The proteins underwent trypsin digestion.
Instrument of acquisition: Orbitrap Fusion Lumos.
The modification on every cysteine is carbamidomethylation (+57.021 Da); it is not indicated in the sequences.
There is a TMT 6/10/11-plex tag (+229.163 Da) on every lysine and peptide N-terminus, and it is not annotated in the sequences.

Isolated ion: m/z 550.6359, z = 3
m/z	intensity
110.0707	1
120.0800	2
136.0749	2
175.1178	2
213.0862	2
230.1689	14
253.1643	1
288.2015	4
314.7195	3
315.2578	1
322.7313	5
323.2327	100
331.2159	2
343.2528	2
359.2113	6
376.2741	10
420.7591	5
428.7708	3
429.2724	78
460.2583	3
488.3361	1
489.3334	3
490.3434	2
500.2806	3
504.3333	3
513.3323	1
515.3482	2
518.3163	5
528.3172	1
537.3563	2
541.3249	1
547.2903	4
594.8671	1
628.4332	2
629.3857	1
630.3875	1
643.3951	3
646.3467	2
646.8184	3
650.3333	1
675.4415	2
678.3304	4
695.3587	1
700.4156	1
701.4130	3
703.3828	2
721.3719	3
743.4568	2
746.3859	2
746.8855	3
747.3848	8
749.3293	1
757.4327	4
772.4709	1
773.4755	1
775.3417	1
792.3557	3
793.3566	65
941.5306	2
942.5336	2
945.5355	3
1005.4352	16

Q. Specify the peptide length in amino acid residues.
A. The peptide is 10 residues long.

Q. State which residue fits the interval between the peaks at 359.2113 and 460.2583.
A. The gap amounts to 101.0470; the matching residue is threonine (T) at residue mass 101.0477.

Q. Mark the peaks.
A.
| m/z | ion |
|---|---|
| 376.2741 | y1 +K |
| 323.2327 | y3++ +LR |
| 429.2724 | y5++ +PD |
| 646.3467 | y9++ |
| 359.2113 | b1 +E |
| 460.2583 | b2 +T |
| 547.2903 | b3 +S |
| 678.3304 | b4 +M |
| 793.3566 | b5 +D |
| 1005.4352 | b7 +PD |
| 515.3482 | y2-NH3 |
| 628.4332 | y3-NH3 |
| 314.7195 | y3-NH3++ |
| 743.4568 | y4-NH3 |
| 420.7591 | y5-NH3++ |
| 775.3417 | b5-H2O |
| 331.2159 | a1 |
| 650.3333 | a4 |
| 213.0862 | int(DP) |
| 230.1689 | whole tag |

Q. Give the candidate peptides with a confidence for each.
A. ETSMDPDLRK (confident)

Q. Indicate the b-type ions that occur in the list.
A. b1, b2, b3, b4, b5 and b7.

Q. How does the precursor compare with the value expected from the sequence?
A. Theoretical m/z = 550.6359, thus error = -0.1 ppm.

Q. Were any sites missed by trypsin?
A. Number missed: 1, directly after R9.